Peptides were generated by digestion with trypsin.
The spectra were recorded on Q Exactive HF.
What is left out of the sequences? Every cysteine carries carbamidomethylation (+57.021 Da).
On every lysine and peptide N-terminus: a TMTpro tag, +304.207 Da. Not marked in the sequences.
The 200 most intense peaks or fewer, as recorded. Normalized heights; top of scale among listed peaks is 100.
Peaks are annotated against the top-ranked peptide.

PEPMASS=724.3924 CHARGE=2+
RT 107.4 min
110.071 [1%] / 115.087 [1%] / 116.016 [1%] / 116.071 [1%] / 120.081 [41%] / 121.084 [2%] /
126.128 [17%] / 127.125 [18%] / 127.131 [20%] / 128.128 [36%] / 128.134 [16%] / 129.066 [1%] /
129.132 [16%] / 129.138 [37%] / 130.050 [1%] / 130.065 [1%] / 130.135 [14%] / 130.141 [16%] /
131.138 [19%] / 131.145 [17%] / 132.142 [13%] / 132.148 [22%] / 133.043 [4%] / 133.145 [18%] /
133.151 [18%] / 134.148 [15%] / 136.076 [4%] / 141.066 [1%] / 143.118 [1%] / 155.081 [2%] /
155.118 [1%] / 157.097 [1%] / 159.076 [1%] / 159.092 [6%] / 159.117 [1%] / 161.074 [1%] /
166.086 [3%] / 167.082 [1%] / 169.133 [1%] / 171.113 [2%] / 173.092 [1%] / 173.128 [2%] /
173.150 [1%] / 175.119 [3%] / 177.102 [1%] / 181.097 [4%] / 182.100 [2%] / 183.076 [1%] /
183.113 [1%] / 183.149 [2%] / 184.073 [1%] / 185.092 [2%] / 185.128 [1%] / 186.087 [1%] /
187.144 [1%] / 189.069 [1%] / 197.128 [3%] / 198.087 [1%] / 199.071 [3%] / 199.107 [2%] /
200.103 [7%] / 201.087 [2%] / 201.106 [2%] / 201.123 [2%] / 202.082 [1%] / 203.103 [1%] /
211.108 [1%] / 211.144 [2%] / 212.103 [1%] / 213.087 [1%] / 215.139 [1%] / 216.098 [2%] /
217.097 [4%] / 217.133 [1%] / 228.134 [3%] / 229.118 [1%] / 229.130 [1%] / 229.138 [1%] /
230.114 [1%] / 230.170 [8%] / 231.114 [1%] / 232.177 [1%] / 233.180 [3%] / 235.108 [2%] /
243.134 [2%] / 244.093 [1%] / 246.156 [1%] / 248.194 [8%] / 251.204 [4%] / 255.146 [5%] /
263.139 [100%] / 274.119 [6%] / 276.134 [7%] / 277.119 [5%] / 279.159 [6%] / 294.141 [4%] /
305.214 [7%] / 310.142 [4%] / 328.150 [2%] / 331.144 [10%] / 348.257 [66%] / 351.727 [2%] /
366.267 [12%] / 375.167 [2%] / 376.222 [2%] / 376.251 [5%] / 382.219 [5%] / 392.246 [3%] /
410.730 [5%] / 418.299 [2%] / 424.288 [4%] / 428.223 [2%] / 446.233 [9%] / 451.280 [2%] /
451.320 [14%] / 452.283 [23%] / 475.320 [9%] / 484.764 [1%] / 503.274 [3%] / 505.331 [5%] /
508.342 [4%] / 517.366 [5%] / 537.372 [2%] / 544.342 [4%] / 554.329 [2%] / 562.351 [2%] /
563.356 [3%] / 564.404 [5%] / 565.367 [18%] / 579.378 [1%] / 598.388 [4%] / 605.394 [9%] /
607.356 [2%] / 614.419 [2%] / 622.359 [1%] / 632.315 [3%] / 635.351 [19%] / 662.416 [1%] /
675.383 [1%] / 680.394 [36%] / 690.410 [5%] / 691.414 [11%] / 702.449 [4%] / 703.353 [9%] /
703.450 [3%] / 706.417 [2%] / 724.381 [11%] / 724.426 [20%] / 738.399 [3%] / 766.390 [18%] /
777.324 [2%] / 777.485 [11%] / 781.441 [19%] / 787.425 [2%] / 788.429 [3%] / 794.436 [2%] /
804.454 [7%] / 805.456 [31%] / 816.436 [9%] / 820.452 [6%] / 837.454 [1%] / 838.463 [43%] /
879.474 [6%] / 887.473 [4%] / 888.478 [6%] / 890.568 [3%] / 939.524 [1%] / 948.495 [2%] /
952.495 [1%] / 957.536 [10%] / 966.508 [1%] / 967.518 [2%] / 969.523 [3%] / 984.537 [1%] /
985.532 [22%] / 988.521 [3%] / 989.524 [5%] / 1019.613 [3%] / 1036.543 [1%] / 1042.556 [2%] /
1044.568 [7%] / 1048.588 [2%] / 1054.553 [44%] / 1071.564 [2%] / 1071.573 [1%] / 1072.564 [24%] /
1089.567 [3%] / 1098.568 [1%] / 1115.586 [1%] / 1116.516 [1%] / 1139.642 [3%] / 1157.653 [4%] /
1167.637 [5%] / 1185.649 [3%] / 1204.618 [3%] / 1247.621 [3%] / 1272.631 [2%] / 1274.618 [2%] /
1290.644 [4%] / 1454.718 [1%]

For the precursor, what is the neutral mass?
By the relation M = (m/z − 1.00728) × 2, M is 1446.770 Da.

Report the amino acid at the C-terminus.
F, phenylalanine.

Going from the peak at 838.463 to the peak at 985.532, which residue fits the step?
Gap of 147.069 observed, consistent with residue mass 147.068 for phenylalanine (F).

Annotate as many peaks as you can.
166.09 is y(1), 263.14 is y(2), 376.22 is y(3), 452.28 is b(1), 565.37 is b(2), 680.39 is b(3), 781.44 is b(4), 838.46 is b(5), 985.53 is b(6), 1072.56 is b(7), 1185.65 is b(8), 820.45 is b(5)-H2O, 967.52 is b(6)-H2O, 1054.55 is b(7)-H2O, 1167.64 is b(8)-H2O, 424.29 is a(1), 537.37 is a(2), 957.54 is a(6), 1044.57 is a(7), 1157.65 is a(8), 141.07 is TG-H2O internal, 159.08 is TG internal, 173.13 is SL-CO internal, 183.11 is SL-H2O internal, 183.15 is LP-CO internal, 201.12 is SL internal, 211.14 is LP internal, 217.10 is FS-H2O internal, 229.12 is ID internal, 235.11 is FS internal, 120.08 is immonium F, 305.21 is cleaved tag, 126.13 is tag reporter, 127.13 is tag reporter, 127.13 is tag reporter, 128.13 is tag reporter, 128.13 is tag reporter, 129.13 is tag reporter, 129.14 is tag reporter, 130.14 is tag reporter, 130.14 is tag reporter, 131.14 is tag reporter, 131.15 is tag reporter, 132.14 is tag reporter, 132.15 is tag reporter, 133.15 is tag reporter, 133.15 is tag reporter, 134.15 is tag reporter, 121.08 is immonium F isotope

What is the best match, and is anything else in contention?
FIDTGFSLPF
Probability: 99%
Close rivals: none

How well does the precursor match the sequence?
By calculation the m/z is 724.3933, which means an error of -1.2 ppm.

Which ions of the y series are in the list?
y1, y2 and y3.